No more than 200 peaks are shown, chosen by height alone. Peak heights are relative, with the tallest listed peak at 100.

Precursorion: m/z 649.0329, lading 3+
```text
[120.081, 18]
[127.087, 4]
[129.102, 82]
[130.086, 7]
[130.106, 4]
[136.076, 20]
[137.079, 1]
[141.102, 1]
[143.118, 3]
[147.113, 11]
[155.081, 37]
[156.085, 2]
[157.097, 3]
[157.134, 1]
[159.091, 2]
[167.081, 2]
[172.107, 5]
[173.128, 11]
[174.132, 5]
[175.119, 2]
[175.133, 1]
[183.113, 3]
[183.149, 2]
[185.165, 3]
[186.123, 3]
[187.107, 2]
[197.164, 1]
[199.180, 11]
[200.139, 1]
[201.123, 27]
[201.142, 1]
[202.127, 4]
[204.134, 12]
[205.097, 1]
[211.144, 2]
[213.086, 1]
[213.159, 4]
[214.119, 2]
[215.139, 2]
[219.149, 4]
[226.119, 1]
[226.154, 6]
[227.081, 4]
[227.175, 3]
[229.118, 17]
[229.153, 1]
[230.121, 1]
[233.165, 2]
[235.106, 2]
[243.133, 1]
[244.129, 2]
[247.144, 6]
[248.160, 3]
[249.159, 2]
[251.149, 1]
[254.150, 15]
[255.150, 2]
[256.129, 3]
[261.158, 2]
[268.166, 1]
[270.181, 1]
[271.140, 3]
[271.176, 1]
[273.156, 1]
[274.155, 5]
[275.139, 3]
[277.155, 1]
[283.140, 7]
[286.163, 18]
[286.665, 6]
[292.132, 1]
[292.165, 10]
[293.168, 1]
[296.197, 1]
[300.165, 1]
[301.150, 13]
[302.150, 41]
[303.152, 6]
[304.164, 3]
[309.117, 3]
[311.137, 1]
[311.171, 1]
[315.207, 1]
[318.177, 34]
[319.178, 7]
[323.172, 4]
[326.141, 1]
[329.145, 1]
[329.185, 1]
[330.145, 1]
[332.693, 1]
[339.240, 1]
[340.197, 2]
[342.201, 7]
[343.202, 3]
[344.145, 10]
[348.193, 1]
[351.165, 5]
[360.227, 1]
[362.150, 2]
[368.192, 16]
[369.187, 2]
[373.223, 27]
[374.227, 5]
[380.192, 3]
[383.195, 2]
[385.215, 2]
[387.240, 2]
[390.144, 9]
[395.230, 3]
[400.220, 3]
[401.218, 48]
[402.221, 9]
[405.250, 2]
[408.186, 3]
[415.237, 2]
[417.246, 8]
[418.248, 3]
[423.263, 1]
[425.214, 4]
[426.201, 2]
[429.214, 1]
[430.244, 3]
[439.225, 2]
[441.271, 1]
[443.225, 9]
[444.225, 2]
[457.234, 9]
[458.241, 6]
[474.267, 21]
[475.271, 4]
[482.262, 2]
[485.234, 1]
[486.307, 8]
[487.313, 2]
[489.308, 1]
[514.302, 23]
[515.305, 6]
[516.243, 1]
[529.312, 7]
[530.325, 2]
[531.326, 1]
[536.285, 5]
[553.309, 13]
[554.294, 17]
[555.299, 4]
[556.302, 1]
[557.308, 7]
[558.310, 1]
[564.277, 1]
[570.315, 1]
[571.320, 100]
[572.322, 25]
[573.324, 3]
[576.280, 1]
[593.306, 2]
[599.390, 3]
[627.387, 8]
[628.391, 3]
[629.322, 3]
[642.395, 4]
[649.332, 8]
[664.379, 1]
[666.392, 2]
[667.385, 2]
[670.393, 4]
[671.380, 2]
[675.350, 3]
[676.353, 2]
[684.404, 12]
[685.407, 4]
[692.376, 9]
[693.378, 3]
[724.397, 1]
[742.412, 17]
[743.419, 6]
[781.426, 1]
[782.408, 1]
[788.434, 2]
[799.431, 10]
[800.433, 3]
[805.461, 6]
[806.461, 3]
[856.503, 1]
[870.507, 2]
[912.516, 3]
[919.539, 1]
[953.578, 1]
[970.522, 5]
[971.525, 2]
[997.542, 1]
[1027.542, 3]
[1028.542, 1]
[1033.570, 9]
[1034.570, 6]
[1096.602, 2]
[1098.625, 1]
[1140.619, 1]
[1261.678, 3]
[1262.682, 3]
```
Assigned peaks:
| m/z | ion |
|---|---|
| 147.11 | y1 +K |
| 204.13 | y2 +G |
| 318.18 | y3 +N |
| 417.25 | y4 +V |
| 474.27 | y5 +G |
| 571.32 | y6 +P |
| 286.16 | y6^2+ |
| 684.40 | y7 +L |
| 799.43 | y8 +D |
| 400.22 | y8^2+ |
| 912.52 | y9 +I |
| 1027.54 | y10 +D |
| 1140.62 | y11 +L |
| 292.17 | b2 +YK |
| 593.31 | b5 +PGF |
| 692.38 | b6 +V |
| 805.46 | b7 +I |
| 1033.57 | b9 +LD |
| 1261.68 | b11 +ID |
| 129.10 | y1-H2O |
| 130.09 | y1-NH3 |
| 186.12 | y2-H2O |
| 187.11 | y2-NH3 |
| 300.17 | y3-H2O |
| 301.15 | y3-NH3 |
| 554.29 | y6-NH3 |
| 781.43 | y8-H2O |
| 782.41 | y8-NH3 |
| 274.16 | b2-H2O |
| 275.14 | b2-NH3 |
| 429.21 | b4-NH3 |
| 576.28 | b5-NH3 |
| 675.35 | b6-NH3 |
| 788.43 | b7-NH3 |
| 664.38 | a6 |
| 254.15 | int. PGV |
| 268.17 | int. LPG |
| 271.14 | int. GVN |
| 302.15 | int. PGF |
| 304.16 | int. GFV |
| 342.20 | int. ILD |
| 344.15 | int. DID |
| 360.23 | int. FVI |
| 368.19 | int. PGVN |
| 383.20 | int. DLPG |
| 401.22 | int. PGFV |
| 425.21 | int. PGVNG |
| 430.24 | int. KPGF |
| 441.27 | int. VILD |
| 514.30 | int. PGFVI |
| 627.39 | int. PGFVIL |
| 120.08 | imm. F |
| 136.08 | imm. Y |
| 130.11 | y1-H2O iso1 |
| 137.08 | imm. Y iso1 |
| 255.15 | int. PGV iso1 |
| 286.67 | y6^2+ iso1 |
| 293.17 | b2 iso1 |
| 303.15 | int. PGF iso1 |
| 319.18 | y3 iso1 |
| 343.20 | int. ILD iso1 |
| 402.22 | int. PGFV iso1 |
| 418.25 | y4 iso1 |
| 475.27 | y5 iso1 |
| 515.31 | int. PGFVI iso1 |
| 555.30 | y6-NH3 iso1 |
| 556.30 | y6-NH3 iso2 |
| 572.32 | y6 iso1 |
| 573.32 | y6 iso2 |
| 628.39 | int. PGFVIL iso1 |
| 676.35 | b6-NH3 iso1 |
| 685.41 | y7 iso1 |
| 693.38 | b6 iso1 |
| 800.43 | y8 iso1 |
| 806.46 | b7 iso1 |
| 1028.54 | y10 iso1 |
| 1034.57 | b9 iso1 |
| 1262.68 | b11 iso1 |
Peptide call: YKPGFVILDIDLPGVNGK (confidence 0.99)
Formula: C92H145N21O25
Monoisotopic mass: 1944.0720 Da
Error: +2.5 ppm
Share of listed intensity explained: 62%
Bond coverage: 14 of 17
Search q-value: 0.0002
Taxon: Treponema denticola
Neutral mass: 1944.077 Da
Residues whose order the peaks leave open: Y1-K2, P3-F5

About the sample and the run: Sample from Treponema denticola ATCC 35405. Recorded for this sample: strain: ATCC 35405. The proteins had been digested by trypsin. The data come from Q Exactive.